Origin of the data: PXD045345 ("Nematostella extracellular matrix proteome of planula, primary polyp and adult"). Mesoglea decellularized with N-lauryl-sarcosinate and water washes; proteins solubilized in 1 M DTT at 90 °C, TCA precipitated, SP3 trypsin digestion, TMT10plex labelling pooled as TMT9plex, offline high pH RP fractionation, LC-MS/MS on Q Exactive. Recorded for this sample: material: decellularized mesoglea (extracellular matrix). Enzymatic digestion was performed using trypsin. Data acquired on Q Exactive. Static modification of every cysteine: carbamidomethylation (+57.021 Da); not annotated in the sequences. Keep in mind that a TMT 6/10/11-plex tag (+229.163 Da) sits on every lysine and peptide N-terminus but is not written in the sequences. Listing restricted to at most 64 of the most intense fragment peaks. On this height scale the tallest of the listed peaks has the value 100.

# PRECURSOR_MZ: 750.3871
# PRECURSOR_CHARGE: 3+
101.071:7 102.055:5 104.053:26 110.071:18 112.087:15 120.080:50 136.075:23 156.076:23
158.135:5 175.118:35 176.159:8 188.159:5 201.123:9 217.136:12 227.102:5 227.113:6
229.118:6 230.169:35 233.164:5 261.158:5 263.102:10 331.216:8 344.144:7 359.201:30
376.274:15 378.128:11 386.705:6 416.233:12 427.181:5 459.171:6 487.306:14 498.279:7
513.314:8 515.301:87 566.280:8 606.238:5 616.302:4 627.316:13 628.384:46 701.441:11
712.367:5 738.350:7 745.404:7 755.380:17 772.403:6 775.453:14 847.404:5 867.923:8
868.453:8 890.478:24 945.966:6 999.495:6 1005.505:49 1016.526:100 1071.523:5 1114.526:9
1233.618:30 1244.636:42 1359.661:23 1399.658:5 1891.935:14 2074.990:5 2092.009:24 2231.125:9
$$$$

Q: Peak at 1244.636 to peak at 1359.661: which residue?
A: gap=115.025; residue=aspartate (D); residue mass=115.027

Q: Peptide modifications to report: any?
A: No, nothing to report.

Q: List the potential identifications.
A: EGVLFDDLDMLQERPSR (very strong, 99%)

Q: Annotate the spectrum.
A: imm Q = 101.07, imm E = 102.06, imm M = 104.05, imm R-NH3 = 112.09, imm F = 120.08, y(1) = 175.12, internal DL-CO = 201.12, internal DL = 229.12, tag ion = 230.17, internal LF-CO = 233.16, internal LF = 261.16, internal FD = 263.10, a(1) = 331.22, internal DDL = 344.14, y(3) = 359.20, internal FDD = 378.13, y(6)++ = 386.71, b(2) = 416.23, internal DDLD = 459.17, a(3) = 487.31, y(4)-NH3 = 498.28, b(3) = 515.30, y(9)++ = 566.28, y(5)-NH3 = 627.32, b(4) = 628.38, y(6)-NH3 = 755.38, y(6) = 772.40, b(5) = 775.45, y(14)++ = 867.92, y(7)-NH3 = 868.45, b(6) = 890.48, b(14)++ = 945.97, y(8)-NH3 = 999.50, b(7) = 1005.51, y(8) = 1016.53, y(9)-NH3 = 1114.53, b(9) = 1233.62, y(10) = 1244.64, y(11) = 1359.66

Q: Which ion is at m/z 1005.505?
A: m/z 1005.505 is labelled b(7), which refers to the first 7 residues (EGVLFDD), charge 1+.

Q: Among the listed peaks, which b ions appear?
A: b2, b3, b4, b5, b6, b7, b9 and b14.